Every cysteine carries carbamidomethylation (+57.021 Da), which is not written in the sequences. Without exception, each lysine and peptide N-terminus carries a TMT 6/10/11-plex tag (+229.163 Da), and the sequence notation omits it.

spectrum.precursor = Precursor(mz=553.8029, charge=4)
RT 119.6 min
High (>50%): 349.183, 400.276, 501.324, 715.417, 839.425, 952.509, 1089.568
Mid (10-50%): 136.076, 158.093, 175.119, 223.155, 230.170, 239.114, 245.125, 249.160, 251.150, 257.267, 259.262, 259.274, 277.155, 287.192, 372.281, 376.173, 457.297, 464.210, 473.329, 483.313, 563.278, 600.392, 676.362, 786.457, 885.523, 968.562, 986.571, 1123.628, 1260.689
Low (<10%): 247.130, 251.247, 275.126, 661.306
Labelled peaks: 175.119 (y1 +R) | 349.183 (y3 +SS) | 464.210 (y4 +D) | 563.278 (y5 +V) | 676.362 (y6 +I) | 839.425 (y7 +Y) | 952.509 (y8 +L) | 1089.568 (y9 +H) | 287.192 (b1 +G) | 400.276 (b2 +I) | 501.324 (b3 +T) | 600.392 (b4 +V) | 715.417 (b5 +D) | 786.457 (b6 +A) | 885.523 (b7 +V) | 986.571 (b8 +T) | 1123.628 (b9 +H) | 1260.689 (b10 +H) | 158.093 (y1-NH3) | 245.125 (y2-NH3) | 483.313 (b3-H2O) | 968.562 (b8-H2O) | 372.281 (a2) | 473.329 (a3) | 223.155 (int HL-CO) | 239.114 (int TH) | 247.130 (int HH-CO) | 249.160 (int LY-CO) | 251.150 (int HL) | 275.126 (int HH) | 277.155 (int LY) | 376.173 (int THH) | 136.076 (Imm-Y) | 230.170 (tag ion)
Proposed sequence: GITVDAVTHHLYIVDSSR (confidence 0.99)
Molecular formula: C95[13C]4H159N26[15N]O30 | Monoisotopic mass: 2211.1851 Da | Intensity explained: 94% | Bond coverage: 16 of 17 | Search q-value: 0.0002 | Order not shown by the fragments: none

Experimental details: Material from Mytilus galloprovincialis was analysed. Experimental condition: material: oocytes; multiplexed conditions: seawater control, DMSO 1.5 M, ethylene glycol 1.5 M, each cryoprotectant with flash freezing or monitored slow freezing; fraction: 5. The proteins had been digested by trypsin. Instrument of acquisition: LTQ Orbitrap Elite.